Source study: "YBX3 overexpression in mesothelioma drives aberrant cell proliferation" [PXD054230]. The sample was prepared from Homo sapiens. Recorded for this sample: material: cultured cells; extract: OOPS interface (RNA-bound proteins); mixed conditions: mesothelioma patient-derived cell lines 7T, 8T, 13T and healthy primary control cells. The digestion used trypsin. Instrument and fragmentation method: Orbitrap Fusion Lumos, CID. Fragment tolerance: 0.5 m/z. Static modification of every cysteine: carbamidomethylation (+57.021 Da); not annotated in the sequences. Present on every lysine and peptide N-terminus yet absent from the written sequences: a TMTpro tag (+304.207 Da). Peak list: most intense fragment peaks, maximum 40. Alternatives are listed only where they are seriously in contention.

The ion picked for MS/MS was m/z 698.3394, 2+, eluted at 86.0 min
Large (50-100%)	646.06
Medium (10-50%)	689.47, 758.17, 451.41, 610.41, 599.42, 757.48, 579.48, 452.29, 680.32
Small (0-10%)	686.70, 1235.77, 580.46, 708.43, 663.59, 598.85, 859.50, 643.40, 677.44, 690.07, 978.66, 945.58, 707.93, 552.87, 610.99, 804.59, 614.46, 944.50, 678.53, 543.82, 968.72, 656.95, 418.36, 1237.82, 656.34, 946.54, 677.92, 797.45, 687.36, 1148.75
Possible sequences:
  FFPYSSADAS	0.90
PTMs: only the fixed ones; Theoretical neutral mass: 1394.6679 Da; Precursor error: -2.6 ppm; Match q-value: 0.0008; Source protein: Serine/threonine-protein kinase 10 (STK10, O94804); Protein positions: 959-968; Neutral mass: 1394.664 Da
Matched peaks: 797.45 is y8; 944.50 is y9 +F; 599.42 is b2 +FF; 859.50 is b4 +PY; 689.47 is prec-H2O²⁺